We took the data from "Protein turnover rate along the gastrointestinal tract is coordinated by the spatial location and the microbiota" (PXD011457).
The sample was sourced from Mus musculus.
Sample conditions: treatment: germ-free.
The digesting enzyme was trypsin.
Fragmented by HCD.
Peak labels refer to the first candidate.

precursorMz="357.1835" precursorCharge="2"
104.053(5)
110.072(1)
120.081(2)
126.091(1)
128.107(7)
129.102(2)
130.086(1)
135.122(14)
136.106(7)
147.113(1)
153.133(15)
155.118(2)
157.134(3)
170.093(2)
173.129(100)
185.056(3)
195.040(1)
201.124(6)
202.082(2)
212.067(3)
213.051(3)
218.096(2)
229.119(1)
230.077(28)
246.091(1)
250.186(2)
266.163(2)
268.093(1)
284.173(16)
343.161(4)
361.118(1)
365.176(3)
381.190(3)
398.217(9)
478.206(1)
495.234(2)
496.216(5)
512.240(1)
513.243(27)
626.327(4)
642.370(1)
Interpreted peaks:
284.173 y2
153.133 y1
135.122 y1-H2O
398.217 y4
136.106 y1-NH3
201.124 a2
104.053 imm. M
381.190 y4-NH3
266.163 y2-H2O
202.082 int(SGG)
229.119 b2
246.091 int(GGM)
Match: DLSGGMK[+6.0201] (98%)
Molecular formula: C22[13C]6H50N8O11S
Organism: Mus musculus
Neutral mass: 712.352 Da